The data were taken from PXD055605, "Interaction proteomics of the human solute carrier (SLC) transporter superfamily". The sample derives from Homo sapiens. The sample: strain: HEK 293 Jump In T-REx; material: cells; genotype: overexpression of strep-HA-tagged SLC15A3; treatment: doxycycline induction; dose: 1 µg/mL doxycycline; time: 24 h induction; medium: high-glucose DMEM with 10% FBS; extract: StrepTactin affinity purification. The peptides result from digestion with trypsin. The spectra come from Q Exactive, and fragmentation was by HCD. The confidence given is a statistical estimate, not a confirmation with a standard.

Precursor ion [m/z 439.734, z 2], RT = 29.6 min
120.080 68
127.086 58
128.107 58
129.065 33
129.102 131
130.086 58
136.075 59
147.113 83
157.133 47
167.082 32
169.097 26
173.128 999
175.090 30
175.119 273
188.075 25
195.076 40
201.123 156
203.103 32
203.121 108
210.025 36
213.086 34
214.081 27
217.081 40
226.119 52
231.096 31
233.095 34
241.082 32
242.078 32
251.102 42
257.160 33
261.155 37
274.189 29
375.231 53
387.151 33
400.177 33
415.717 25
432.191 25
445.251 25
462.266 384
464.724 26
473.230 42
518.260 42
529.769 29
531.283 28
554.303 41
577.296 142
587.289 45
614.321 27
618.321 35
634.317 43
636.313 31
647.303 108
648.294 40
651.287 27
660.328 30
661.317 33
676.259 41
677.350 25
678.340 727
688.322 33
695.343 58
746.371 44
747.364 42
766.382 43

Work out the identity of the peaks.
173.128 is a2, 175.119 is y1, 201.123 is b2, 217.081 is int(TD), 257.160 is y2-NH3, 274.189 is y2, 375.231 is y3, 462.266 is y4, 577.296 is y5, 660.328 is y6-H2O, 661.317 is y6-NH3, 678.340 is y6

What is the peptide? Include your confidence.
SITDSTVR (confidence 99%)

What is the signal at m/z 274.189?
The ion observed at m/z 274.189 is y2. It represents the last 2 residues (VR), charge 1+.